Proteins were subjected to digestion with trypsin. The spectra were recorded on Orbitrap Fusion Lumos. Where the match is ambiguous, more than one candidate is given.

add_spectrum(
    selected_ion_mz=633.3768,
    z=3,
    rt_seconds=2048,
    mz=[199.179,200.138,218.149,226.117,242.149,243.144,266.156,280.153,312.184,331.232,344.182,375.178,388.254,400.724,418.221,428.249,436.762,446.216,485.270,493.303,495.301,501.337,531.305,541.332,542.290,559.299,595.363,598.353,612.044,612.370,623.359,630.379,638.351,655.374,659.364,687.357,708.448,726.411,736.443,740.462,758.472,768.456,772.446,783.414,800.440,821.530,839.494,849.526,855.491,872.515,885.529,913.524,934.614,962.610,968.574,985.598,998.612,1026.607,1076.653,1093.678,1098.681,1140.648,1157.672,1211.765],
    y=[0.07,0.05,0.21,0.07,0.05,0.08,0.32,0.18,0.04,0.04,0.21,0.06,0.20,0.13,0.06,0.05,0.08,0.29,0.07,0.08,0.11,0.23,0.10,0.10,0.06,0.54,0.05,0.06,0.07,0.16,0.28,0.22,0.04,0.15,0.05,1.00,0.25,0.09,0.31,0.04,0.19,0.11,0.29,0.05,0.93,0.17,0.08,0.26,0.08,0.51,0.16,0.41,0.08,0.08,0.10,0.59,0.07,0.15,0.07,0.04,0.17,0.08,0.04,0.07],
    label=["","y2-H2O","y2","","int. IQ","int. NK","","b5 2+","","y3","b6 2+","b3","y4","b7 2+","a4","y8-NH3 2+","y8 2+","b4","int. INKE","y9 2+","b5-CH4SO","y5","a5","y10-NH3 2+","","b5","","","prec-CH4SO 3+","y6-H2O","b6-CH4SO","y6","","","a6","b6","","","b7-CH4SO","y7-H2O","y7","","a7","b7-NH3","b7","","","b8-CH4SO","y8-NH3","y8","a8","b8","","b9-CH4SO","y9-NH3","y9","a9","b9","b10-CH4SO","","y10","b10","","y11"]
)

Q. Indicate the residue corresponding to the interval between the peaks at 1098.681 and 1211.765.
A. For a gap of 113.084, the match is leucine or isoleucine (L/I), with residue mass 113.084.

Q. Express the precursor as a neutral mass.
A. Take the m/z, subtract 1.00728, multiply what remains by 3, and you get 1897.109 Da.

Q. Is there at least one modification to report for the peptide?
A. Yes, namely oxidation on M3.

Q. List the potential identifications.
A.
1) RAM(ox)AIQLIINKELGLAK, probability 0.99

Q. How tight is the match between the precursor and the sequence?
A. Taking 633.3800 as the calculated m/z, the error equals -5.1 ppm.